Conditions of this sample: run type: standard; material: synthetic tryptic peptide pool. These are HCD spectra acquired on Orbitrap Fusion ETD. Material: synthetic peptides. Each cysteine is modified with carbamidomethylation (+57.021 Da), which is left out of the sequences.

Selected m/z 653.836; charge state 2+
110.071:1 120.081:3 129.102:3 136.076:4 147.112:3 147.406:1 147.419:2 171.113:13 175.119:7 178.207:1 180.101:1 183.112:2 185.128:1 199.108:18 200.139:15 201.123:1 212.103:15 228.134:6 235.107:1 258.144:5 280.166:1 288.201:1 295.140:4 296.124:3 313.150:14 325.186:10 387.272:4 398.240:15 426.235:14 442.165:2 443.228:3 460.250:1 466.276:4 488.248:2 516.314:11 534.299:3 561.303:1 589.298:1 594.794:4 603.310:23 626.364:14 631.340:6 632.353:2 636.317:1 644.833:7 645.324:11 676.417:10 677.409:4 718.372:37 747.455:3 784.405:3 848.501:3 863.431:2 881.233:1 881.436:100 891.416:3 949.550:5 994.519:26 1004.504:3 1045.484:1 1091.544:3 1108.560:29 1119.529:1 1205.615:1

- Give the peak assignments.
  175.119 y1 +R
288.201 y2 +L
387.272 y3 +V
516.314 y4 +E
631.340 y5 +D
718.372 y6 +S
881.436 y7 +Y
994.519 y8 +I
1108.560 y9 +N
1205.615 y10 +P
603.310 y10 2+
199.108 b2 +TP
313.150 b3 +N
426.235 b4 +I
589.298 b5 +Y
863.431 y7-H2O
1091.544 y9-NH3
594.794 y10-NH3 2+
295.140 b3-H2O
296.124 b3-NH3
171.113 a2
398.240 a4
561.303 a5
644.833 precursor-H2O 2+
645.324 precursor-NH3 2+
200.139 int. NI-CO
212.103 int. PN
228.134 int. NI
325.186 int. PNI
488.248 int. PNIY
136.076 imm(Y)
632.353 y5 isotope

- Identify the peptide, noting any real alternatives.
  1. TPNIYSDEVLR (very high)